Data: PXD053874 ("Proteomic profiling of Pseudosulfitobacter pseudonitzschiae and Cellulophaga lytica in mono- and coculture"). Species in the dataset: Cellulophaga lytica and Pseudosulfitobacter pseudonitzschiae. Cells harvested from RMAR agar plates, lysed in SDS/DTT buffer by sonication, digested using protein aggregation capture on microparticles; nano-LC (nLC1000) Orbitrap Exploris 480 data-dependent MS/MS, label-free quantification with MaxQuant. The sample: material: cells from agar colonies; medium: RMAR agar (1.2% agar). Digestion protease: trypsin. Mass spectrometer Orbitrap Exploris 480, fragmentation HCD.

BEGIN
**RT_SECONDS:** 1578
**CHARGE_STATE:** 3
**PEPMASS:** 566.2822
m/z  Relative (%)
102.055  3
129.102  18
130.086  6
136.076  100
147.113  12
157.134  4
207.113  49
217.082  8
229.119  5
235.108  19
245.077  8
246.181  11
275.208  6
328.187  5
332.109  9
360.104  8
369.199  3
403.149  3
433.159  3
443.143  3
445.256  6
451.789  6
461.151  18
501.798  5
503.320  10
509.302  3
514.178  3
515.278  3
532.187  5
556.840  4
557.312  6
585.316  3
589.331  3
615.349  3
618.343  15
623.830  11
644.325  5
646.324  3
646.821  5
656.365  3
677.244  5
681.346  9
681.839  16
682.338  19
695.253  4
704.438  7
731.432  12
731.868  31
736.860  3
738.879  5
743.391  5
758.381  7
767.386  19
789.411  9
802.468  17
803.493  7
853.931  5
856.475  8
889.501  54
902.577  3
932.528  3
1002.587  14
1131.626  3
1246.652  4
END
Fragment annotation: 147.113 y1, 246.181 y2, 503.320 y4, 618.343 y5, 731.432 y6, 802.468 y7, 889.501 y8, 445.256 y8^2+, 1002.587 y9, 501.798 y9^2+, 1131.626 y10, 1246.652 y11, 623.830 y11^2+, 681.346 y12^2+, 731.868 y13^2+, 767.386 y14^2+, 235.108 b2, 695.253 b6, 129.102 y1-H2O, 130.086 y1-NH3, 557.312 y10-H2O^2+, 758.381 y14-H2O^2+, 677.244 b6-H2O, 207.113 a2, 217.082 int. TD, 229.119 int. ID, 245.077 int. DE, 332.109 int. TDD, 360.104 int. DDE, 403.149 int. ATDD, 461.151 int. TDDE, 102.055 imm E, 136.076 imm Y
Putative IDs:
#1 YATDDEISAIDKEVK (99%)
Modified residues: none | Chemical formula: C73H117N17O29 | Share of listed intensity explained: 75% | Bonds covered: 13 of 14 | Protein match: Pyruvate dehydrogenase E1 component subunit alpha (pdhA, F0REB7) | Protein positions: 280-294 | Taxon: Cellulophaga lytica | Observed mass: 1695.825 Da | Order not shown by the fragments: K12-E13